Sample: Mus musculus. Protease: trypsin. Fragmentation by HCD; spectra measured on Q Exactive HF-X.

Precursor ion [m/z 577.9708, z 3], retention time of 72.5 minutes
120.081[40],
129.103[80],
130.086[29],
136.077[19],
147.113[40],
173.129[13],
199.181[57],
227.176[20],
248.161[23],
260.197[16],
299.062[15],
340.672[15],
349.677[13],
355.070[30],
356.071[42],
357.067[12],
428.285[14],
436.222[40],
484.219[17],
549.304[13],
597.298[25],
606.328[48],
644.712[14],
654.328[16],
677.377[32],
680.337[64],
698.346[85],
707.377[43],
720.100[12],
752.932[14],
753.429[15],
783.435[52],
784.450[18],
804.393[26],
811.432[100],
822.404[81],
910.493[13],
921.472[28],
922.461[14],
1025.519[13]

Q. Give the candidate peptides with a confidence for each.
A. [-17.0265]-QDRTLTIVDTGIGMTK
Match confidence: very high, 99%

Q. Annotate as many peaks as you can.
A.
y1-H2O 129.10
y1-NH3 130.09
y1 147.11
y2 248.16
b6-H2O++ 340.67
b6++ 349.68
y4 436.22
b4 484.22
y5 549.30
b5 597.30
y6 606.33
b6-H2O 680.34
b6 698.35
y7 707.38
y14++ 753.43
a7 783.44
y8-H2O 804.39
b7 811.43
y8 822.40
b8 910.49
y9 921.47
b9 1025.52

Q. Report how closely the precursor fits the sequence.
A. The computed m/z is 577.9697; the error is therefore +1.9 ppm.

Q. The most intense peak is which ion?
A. Ion: b7. m/z: 811.432. Corresponds to the first 7 residues (QDRTLTI), charge 1+.

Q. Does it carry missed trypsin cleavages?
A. The number of missed sites is 1: after R3.

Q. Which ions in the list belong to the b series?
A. b4, b5, b6, b7, b8 and b9.